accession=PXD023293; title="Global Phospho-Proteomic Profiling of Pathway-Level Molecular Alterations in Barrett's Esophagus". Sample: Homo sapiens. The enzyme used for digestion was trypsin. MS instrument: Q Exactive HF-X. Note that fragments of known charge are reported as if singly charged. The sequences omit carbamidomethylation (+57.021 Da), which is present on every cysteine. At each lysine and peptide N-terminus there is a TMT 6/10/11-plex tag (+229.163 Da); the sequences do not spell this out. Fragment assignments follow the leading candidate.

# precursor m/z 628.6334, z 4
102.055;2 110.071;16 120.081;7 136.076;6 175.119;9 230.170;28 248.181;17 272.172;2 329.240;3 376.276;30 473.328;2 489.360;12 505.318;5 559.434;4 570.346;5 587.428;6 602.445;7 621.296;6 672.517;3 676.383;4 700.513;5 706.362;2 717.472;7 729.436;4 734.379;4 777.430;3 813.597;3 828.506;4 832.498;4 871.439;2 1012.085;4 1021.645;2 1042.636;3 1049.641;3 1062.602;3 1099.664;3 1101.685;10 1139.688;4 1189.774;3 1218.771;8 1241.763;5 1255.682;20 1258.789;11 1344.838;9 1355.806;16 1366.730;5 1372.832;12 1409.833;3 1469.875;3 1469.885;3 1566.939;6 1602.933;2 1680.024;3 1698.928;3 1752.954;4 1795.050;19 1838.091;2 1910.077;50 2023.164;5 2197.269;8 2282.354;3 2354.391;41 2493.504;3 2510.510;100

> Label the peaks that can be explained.
  230.170 whole tag
  376.276 y1
  489.360 y2
  559.434 a1
  570.346 y8^2
  587.428 b1
  602.445 y3
  672.517 a2
  700.513 b2
  717.472 y4
  813.597 b3
  832.498 y5
  1012.085 b14^2
  1042.636 y7
  1139.688 y8
  1241.763 b7-NH3
  1258.789 b7
  1344.838 a8
  1355.806 b8-NH3
  1372.832 b8
  1409.833 y10
  1469.885 b9
  1566.939 b10
  1680.024 b11
  1698.928 y13
  1795.050 b12
  1910.077 b13
  2023.164 b14

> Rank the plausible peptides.
KLLSSDRNPPIDDLIK (confidence 99%)